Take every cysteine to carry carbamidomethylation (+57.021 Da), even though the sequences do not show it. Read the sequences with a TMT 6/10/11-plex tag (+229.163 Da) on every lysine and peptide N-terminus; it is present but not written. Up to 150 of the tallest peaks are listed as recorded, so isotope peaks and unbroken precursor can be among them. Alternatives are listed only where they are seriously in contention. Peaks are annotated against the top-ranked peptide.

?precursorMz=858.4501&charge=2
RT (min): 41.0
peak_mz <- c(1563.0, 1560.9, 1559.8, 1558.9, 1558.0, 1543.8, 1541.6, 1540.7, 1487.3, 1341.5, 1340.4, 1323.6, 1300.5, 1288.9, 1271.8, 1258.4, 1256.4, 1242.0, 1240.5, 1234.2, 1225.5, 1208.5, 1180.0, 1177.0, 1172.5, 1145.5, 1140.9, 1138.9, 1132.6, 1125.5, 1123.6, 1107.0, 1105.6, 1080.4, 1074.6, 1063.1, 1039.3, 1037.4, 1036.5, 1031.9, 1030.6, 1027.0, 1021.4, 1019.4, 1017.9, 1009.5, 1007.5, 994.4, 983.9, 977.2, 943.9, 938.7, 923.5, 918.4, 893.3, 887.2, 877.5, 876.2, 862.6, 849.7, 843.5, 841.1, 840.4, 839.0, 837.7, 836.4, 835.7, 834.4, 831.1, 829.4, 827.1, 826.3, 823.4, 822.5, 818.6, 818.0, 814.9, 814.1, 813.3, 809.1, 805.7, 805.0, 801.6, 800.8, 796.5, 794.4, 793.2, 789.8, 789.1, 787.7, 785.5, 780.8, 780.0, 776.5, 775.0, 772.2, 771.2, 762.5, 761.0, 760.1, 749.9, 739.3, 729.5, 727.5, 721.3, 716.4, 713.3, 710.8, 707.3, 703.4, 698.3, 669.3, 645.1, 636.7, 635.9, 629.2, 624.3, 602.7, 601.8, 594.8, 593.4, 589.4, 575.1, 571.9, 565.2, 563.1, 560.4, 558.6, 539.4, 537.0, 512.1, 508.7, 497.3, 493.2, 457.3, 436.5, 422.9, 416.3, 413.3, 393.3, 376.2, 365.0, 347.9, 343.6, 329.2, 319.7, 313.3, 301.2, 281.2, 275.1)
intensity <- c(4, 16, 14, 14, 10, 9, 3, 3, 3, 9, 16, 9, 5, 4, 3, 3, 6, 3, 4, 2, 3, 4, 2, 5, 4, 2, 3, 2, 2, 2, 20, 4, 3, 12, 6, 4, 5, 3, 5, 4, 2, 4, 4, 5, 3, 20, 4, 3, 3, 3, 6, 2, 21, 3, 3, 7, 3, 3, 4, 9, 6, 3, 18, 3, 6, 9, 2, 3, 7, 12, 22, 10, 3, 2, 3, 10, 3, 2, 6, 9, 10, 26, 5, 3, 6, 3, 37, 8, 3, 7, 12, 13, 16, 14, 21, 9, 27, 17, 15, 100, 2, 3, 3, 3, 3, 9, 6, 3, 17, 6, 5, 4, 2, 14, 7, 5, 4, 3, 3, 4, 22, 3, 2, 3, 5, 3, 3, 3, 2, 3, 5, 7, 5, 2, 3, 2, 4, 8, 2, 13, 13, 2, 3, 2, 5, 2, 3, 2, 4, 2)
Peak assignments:
  376.2 y1 +K
  707.3 y4 +AME
  836.4 y5 +E
  923.5 y6 +S
  1036.5 y7 +L
  1123.6 y8 +S
  1323.6 y10 +AE
  393.3 b1 +Y
  593.4 b3 +AE
  793.2 b5 +SL
  1009.5 b7 +SE
  1080.4 b8 +A
  1340.4 b10 +ME
  1105.6 y8-H2O
  849.7 parent-H2O^2+
  794.4 b5 isotope
  1037.4 y7 isotope
  1341.5 b10 isotope
Likeliest peptide: YAESLSEAMEK - 99%
Modified residues: only the fixed ones | Elemental formula: C69[13C]8H124N14[15N]2O25S | Theoretical neutral mass: 1714.8853 Da | Matched intensity: 22% | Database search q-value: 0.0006 | Measured neutral mass: 1714.886 Da

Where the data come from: Species listed for the study: Homo sapiens and Mus musculus. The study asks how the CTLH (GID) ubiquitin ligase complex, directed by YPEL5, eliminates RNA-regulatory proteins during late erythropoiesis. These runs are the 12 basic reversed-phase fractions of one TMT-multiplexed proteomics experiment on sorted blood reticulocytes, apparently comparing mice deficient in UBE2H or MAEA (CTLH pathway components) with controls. Sample conditions: material: sorted blood reticulocytes; method: TMT multiplexed, SPS-MS3 with FAIMS; fraction: BPRP fraction 01. The peptides come from proteins digested with trypsin. Ion dissociation was performed by CID. Fragment m/z values are accurate only to about 0.5.